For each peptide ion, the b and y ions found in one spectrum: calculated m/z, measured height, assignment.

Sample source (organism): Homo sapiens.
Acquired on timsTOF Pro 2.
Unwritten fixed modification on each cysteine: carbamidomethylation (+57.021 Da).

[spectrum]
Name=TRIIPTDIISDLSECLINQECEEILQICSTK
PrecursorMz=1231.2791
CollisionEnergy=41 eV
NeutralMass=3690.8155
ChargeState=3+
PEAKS
335.1925 46.5 y3
484.3242 100.0 b4
495.2232 51.4 y4
608.3073 16.8 y5
849.4499 37.3 y7
876.4006 53.5 y14++
932.9426 36.8 y15++
962.5339 24.3 y8
1023.6197 53.0 b9
1069.5000 48.7 y17++
1091.5765 30.8 y9
1156.5938 29.2 b20++
1177.5372 40.6 y19++
1220.6191 31.9 y10
1234.0793 11.4 y20++
1301.1304 56.7 b22++
1365.6517 16.8 b23++
1380.6498 4.9 y11
1422.1937 37.8 b24++
1599.3070 58.4 b27++
1604.7566 38.9 y27++

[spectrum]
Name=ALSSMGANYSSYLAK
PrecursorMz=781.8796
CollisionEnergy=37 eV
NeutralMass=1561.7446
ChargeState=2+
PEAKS
272.1605 86.8 b3
331.2340 68.4 y3
490.2330 82.4 b5
494.2973 42.7 y4
581.3293 57.4 y5
618.2916 52.9 b7
668.3614 91.9 y6
732.3345 67.6 b8
831.4247 42.7 y7
895.3978 59.6 b9
945.4677 39.0 y8
1016.5048 48.5 y9
1069.4619 53.7 b11
1073.5262 100.0 y10
1204.5667 40.4 y11
1291.5988 27.9 y12
1345.6093 57.4 b13
1378.6307 80.9 y13

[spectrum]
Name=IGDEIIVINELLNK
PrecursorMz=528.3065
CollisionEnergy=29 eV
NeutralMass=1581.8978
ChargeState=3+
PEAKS
374.2398 100.0 y3
415.1823 87.0 b4
528.2664 43.9 b5
616.3665 22.8 y5
641.3505 65.9 b6
730.4094 61.8 y6
843.4935 61.8 y7
942.5618 56.9 y8

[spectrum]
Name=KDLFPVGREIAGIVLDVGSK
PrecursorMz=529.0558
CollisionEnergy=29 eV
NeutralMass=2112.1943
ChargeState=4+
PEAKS
390.2347 21.1 y4
618.3457 90.6 y6
642.3589 100.0 b12++
717.4141 8.6 y7
748.4352 82.8 b14++
887.5197 80.5 y9

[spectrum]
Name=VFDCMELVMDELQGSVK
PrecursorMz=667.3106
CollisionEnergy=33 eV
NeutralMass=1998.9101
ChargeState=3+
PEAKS
390.2347 100.0 y4
438.2271 92.4 y8++
503.7473 75.3 y9++
518.2933 67.7 y5
631.3774 45.6 y6
653.2422 77.2 b5
760.4199 64.6 y7
782.2848 97.5 b6
875.4469 76.6 y8
895.3688 73.4 b7
994.4373 56.4 b8
1006.4874 88.0 y9
1105.5558 41.8 y10
1125.4778 65.2 b9
1218.6399 26.6 y11
1369.5472 27.2 b11

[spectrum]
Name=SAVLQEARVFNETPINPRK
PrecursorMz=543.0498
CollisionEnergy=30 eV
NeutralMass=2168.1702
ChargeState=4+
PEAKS
258.1448 51.1 b3
362.7269 89.9 y6++
371.2289 33.7 b4
400.2667 89.3 y3
413.2507 48.9 y7++
499.2875 52.8 b5
514.3096 76.4 y4
534.7935 36.0 y9++
608.3276 85.9 y10++
627.3937 25.9 y5
628.3301 89.3 b6
723.3728 6.7 b13++
724.4464 96.6 y6
771.4310 51.1 y13++
771.8992 44.9 b14++
825.4941 89.3 y7
828.4412 27.5 b15++
835.9523 100.0 y14++
899.9816 44.4 y15++
954.5367 33.2 y8
956.5236 56.2 y16++
1068.5796 44.9 y9
1215.6481 19.7 y10

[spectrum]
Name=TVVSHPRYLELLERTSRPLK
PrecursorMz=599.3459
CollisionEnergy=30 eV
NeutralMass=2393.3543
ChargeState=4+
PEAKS
429.2694 38.5 y7++
524.2827 51.0 b5
527.2957 55.1 b9++
550.3328 30.0 y9++
591.8170 39.7 b10++
606.8748 100.0 y10++
621.3355 47.4 b6
671.3961 32.0 y11++
701.4304 48.2 y6
704.9010 21.1 b12++
727.9381 22.3 y12++
769.4223 10.1 b13++
809.4698 29.2 y13++

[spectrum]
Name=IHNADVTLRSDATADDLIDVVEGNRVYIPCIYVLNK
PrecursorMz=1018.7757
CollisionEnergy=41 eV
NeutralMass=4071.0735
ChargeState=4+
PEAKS
261.1557 19.7 y2
365.1932 48.6 b3
436.2303 67.6 b4
611.8124 71.8 b11++
961.4843 43.7 b18++
1006.5390 26.0 y8
1018.5535 100.0 y17++
1018.9978 54.9 b19++
1020.5585 57.8 b9
1118.0662 45.1 b21++
1132.6090 68.3 y19++

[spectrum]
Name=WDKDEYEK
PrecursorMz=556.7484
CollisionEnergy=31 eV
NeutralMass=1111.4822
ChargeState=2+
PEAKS
276.1554 100.0 y2
439.2187 100.0 y3
568.2613 57.6 y4
674.2780 23.2 b5
683.2883 63.6 y5
811.3832 80.1 y6
926.4102 71.5 y7
966.3840 35.1 b7

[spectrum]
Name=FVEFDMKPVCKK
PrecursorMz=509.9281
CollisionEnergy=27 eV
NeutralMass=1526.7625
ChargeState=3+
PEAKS
247.1441 56.1 b2
275.2078 28.1 y2
376.1867 36.7 b3
380.2309 60.7 y6++
435.2384 63.3 y3
445.7512 69.4 y7++
547.2729 45.4 b9++
576.7988 30.6 y9++
631.3596 100.0 y5
641.3201 50.0 y10++
690.8544 77.1 y11++
759.4545 51.0 y6
1005.5220 78.1 y8